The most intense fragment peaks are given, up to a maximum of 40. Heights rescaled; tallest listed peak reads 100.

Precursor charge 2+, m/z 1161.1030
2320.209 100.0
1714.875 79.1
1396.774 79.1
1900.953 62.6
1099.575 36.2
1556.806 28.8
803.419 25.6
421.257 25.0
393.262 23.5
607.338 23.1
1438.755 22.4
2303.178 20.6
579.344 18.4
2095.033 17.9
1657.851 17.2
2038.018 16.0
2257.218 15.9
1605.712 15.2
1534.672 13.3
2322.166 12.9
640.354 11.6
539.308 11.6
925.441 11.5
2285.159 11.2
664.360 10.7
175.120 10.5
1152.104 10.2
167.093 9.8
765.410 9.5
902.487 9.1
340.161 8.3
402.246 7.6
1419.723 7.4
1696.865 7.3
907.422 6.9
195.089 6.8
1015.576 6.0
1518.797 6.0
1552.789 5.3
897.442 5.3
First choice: LLGHWGTC[+57.0215]PGLNLVYTHLNR
Confidence: near certain
Modified residues: carbamidomethylation on C8
Formula: C105H161N31O27S
Monoisotopic mass: 2320.1899 Da
Cleavages seen: 14 of 19
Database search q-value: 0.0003
Taxon: Streptomyces rimosus
Residues whose order the peaks leave open: P9-N12, L18-N19
Peak labels: 167.093 = internal GH-CO | 175.120 = y1 | 195.089 = internal GH | 393.262 = a4 | 402.246 = y3 | 421.257 = b4 | 539.308 = y4 | 579.344 = a5 | 607.338 = b5 | 640.354 = y5 | 664.360 = b6 | 765.410 = b7 | 803.419 = y6 | 897.442 = a8 | 902.487 = y7 | 907.422 = b8-H2O | 925.441 = b8 | 1015.576 = y8 | 1152.104 = parent-H2O++ | 1396.774 = y12 | 1419.723 = b13 | 1518.797 = b14 | 1556.806 = y13 | 1657.851 = y14 | 1696.865 = y15-H2O | 1714.875 = y15 | 1900.953 = y16 | 2038.018 = y17 | 2095.033 = y18

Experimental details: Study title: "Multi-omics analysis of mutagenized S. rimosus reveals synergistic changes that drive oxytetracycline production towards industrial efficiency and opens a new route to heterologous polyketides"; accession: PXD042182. The sample under study is from Streptomyces rimosus subsp. rimosus. The sample: material: cells. Proteolysis: trypsin. MS/MS acquired on Q Exactive HF. Peaks come from MaxQuant's processed lists, in which most multiply charged fragments are given as 1+.